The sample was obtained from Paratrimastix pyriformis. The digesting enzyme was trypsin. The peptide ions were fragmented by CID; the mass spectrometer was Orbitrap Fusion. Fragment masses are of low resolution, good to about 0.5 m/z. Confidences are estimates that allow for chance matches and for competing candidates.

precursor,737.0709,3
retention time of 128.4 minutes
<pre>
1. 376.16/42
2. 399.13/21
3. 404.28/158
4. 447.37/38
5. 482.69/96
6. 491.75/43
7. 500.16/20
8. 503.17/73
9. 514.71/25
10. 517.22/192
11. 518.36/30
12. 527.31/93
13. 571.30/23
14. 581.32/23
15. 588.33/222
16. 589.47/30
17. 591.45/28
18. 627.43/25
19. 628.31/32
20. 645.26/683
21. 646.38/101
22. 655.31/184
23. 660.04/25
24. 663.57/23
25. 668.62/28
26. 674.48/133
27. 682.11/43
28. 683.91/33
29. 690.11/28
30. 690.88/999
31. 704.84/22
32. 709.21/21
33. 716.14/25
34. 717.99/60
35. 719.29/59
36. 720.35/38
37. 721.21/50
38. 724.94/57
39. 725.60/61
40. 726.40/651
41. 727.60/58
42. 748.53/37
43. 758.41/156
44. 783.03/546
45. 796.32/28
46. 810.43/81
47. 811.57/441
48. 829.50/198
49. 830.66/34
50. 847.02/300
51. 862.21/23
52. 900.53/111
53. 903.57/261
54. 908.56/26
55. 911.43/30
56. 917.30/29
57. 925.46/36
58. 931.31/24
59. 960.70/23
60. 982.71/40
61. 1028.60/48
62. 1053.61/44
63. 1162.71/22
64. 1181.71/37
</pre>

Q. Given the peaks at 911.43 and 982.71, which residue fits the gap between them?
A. Observed 71.28, residue mass 71.04, matched to alanine (A).

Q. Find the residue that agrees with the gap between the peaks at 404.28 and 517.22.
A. A difference of 112.94 is observed; it matches leucine or isoleucine (L/I), residue mass 113.08.

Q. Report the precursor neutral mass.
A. Using (m/z − 1.00728) × 3, the mass is 2208.191 Da.

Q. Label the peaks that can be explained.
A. b11^2 = 690.88, y6 = 645.26, b12^2 = 726.40, b13^2 = 783.03, b14^2 = 811.57, b15^2 = 847.02, b16^2 = 903.57, y5 = 588.33, y8 = 829.50, y4 = 517.22, b10^2 = 655.31, y3 = 404.28, y7 = 758.41, y9 = 900.53, y6 isotope = 646.38, b8^2 = 527.31, b5 = 810.43, b2 = 503.17, y10 = 1028.60, b8 = 1053.61, b7 = 982.71, b9 = 1181.71, y8 isotope = 830.66, y6-NH3 = 628.31, b6 = 911.43, y4 isotope = 518.36, y5 isotope = 589.47, y5-NH3 = 571.30

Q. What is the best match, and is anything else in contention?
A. [TMT6plex]-LC[Carbamidomethyl]PPLTAAQQAALGAINDR 99%

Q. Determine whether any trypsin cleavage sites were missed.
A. No missed cleavages.